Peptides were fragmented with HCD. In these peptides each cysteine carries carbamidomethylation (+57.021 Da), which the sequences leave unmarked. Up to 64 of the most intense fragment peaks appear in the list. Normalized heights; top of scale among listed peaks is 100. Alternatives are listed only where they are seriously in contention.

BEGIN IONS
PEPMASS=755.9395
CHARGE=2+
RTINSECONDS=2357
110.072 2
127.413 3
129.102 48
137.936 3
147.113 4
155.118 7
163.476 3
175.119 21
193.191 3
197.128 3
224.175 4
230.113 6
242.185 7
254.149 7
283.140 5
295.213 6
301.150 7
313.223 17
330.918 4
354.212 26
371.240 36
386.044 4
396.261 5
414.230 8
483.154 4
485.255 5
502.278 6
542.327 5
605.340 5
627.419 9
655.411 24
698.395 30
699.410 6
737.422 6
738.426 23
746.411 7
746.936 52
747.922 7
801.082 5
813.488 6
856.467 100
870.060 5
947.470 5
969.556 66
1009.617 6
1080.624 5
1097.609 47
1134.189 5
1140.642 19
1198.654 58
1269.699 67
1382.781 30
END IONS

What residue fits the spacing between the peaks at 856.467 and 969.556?
Taking the difference yields 113.089, in agreement with leucine or isoleucine (L/I), residue mass 113.084.

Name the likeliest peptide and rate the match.
KLATQLTGPVMPVR
Match probability: 99%

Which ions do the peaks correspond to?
{"y1": 175.119, "int. PV": 197.128, "b2-H2O": 224.175, "int. TQ": 230.113, "b2": 242.185, "int. GPV": 254.149, "int. ATQ-H2O": 283.140, "b3-H2O": 295.213, "int. ATQ": 301.150, "b3": 313.223, "y3-NH3": 354.212, "y3": 371.240, "b4-H2O": 396.261, "y4-NH3": 485.255, "y4": 502.278, "b5": 542.327, "a6": 627.419, "b6": 655.411, "y6": 698.395, "parent-H2O++": 746.936, "b8": 813.488, "y8": 856.467, "y9": 969.556, "y10": 1097.609, "b11": 1140.642, "y11": 1198.654, "y12": 1269.699, "y13": 1382.781}

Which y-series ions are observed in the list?
y1, y3, y4, y6, y8, y9, y10, y11, y12 and y13.